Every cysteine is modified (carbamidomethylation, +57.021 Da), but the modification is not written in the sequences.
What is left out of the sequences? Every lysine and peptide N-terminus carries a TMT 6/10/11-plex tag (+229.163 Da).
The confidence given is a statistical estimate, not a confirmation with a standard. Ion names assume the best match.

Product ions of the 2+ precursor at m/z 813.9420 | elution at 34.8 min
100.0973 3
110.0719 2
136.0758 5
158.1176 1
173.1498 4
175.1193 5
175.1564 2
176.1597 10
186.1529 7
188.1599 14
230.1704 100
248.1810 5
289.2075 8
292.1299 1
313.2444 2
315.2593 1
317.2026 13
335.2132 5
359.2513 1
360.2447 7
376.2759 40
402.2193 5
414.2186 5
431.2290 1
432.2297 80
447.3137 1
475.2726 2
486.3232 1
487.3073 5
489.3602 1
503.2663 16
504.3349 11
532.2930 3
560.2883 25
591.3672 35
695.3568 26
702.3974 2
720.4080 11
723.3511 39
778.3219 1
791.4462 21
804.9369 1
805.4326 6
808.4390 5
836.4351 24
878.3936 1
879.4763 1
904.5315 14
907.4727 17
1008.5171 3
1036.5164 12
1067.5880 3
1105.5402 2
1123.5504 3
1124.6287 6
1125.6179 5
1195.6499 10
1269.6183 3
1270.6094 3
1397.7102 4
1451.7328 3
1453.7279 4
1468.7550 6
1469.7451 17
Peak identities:
m/z 376.2759: y1
m/z 504.3349: y2
m/z 591.3672: y3
m/z 720.4080: y4
m/z 791.4462: y5
m/z 904.5315: y6
m/z 1067.5880: y7
m/z 1195.6499: y9
m/z 317.2026: b1
m/z 432.2297: b2
m/z 503.2663: b3
m/z 560.2883: b4
m/z 723.3511: b5
m/z 836.4351: b6
m/z 907.4727: b7
m/z 1036.5164: b8
m/z 1123.5504: b9
m/z 359.2513: y1-NH3
m/z 486.3232: y2-H2O
m/z 487.3073: y2-NH3
m/z 702.3974: y4-H2O
m/z 414.2186: b2-H2O
m/z 1105.5402: b9-H2O
m/z 289.2075: a1
m/z 475.2726: a3
m/z 532.2930: a4
m/z 695.3568: a5
m/z 808.4390: a6
m/z 879.4763: a7
m/z 1008.5171: a8
m/z 804.9369: precursor-H2O²⁺
m/z 805.4326: precursor-NH3²⁺
m/z 292.1299: AGY internal
m/z 136.0758: immonium Y
m/z 230.1704: cleaved tag
Best match: SDAGYLAESQK, 99%
Mods: only the fixed ones
Molecular formula: C65[13C]8H117N15[15N]2O24
Monoisotopic mass: 1625.8666 Da
Mass error: +1.7 ppm
Matched intensity: 81%
Bond coverage: 10 of 10
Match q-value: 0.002
Neutral mass: 1625.869 Da

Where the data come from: This sample is of Mus musculus origin. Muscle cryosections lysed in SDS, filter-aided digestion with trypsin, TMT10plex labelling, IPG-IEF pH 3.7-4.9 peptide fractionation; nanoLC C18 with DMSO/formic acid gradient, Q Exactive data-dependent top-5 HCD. The sample: strain: C57BL/6 background; material: tibialis anterior muscle; health: mixed: healthy and Duchenne muscular dystrophy models; time: 16 weeks of age; multiplexed genotypes: wild type, mdx, mdx52 (3 mice each); fraction: IEF fraction 35. Enzyme used for proteolysis: trypsin. The fragmentation method was HCD, and the measurements were made on Q Exactive.